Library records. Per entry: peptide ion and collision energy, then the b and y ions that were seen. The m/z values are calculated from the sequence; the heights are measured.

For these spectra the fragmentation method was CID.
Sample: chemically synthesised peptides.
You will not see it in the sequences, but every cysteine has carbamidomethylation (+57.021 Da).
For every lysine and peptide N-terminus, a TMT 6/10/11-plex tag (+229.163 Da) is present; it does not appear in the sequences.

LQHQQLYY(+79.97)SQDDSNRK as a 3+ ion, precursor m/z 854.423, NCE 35
367.230 100% <y4^2>
424.743 95% <y5^2>
736.430 42% <b4>
471.313 39% <b2>
432.748 35% <b5^2>
608.372 33% <b3>
376.276 32% <y1>
1045.978 30% <y14^2>
733.452 27% <y4>
589.802 26% <y8^2>
343.254 24% <b1>
792.848 24% <y10^2>
1713.784 24% <b11>
1828.810 24% <b12>
1093.497 22% <b15^2>
864.489 21% <b5>
711.317 20% <y9^2>
489.290 19% <b6^2>
977.573 18% <b6>
692.337 17% <b8^2>
570.822 15% <b7^2>
735.853 12% <b9^2>
1140.636 12% <b7>
482.256 11% <y6^2>
1178.596 10% <y8>
914.909 9% <b12^2>
848.479 7% <y5>
963.506 7% <y6>
1383.666 6% <b8>
546.286 5% <y7^2>
913.420 5% <y12^2>
532.377 4% <y2>
799.882 4% <b10^2>
1015.446 4% <b14^2>
1091.564 4% <y7>
323.714 3% <y3^2>
368.719 3% <b4^2>
958.425 3% <b13^2>
1421.626 3% <y9>
266.692 2% <y2^2>
1470.698 2% <b9>
1584.689 2% <y10>
1598.757 2% <b10>
1697.773 2% <y11>

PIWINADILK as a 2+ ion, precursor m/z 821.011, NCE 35
602.444 100% <y3>
1039.577 88% <b7>
1201.714 60% <y8>
902.551 57% <y6>
626.386 54% <b3>
1015.635 49% <y7>
739.470 45% <b4>
376.276 44% <y1>
440.307 44% <b2>
1265.745 27% <b9>
788.508 26% <y5>
489.360 25% <y2>
1152.661 21% <b8>
853.513 20% <b5>
717.471 17% <y4>
924.550 15% <b6>
1314.798 8% <y9>
601.361 6% <y8^2>
327.223 1% <b1>

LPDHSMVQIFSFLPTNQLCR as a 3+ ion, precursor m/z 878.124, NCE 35
888.436 100% <y7>
625.842 48% <b9^2>
699.376 41% <b10^2>
569.300 40% <b8^2>
742.892 25% <b11^2>
1001.520 25% <y8>
816.426 22% <b12^2>
1235.620 14% <y10>
1148.588 12% <y9>
1149.611 11% <b18^2>
505.271 10% <b7^2>
1382.688 8% <y11>
555.334 6% <b3>
690.335 6% <y5>
1009.534 6% <b7>
1229.627 6% <b19^2>
791.383 5% <y6>
1093.069 5% <b17^2>
444.721 4% <y7^2>
692.393 4% <b4>
1137.592 4% <b8>
1250.677 4% <b9>
343.254 2% <b1>
390.216 2% <b5^2>
455.736 2% <b6^2>
576.292 2% <y4>
691.848 2% <y11^2>
779.425 2% <b5>
812.419 2% <y13^2>
910.465 2% <b6>
972.019 2% <b15^2>
1029.040 2% <b16^2>
1495.773 2% <y12>
335.150 1% <y2>
448.234 1% <y3>
501.263 1% <y8^2>
748.390 1% <y12^2>
861.953 1% <y14^2>
921.495 1% <b14^2>
1145.559 1% <y19^2>
1744.929 1% <b13>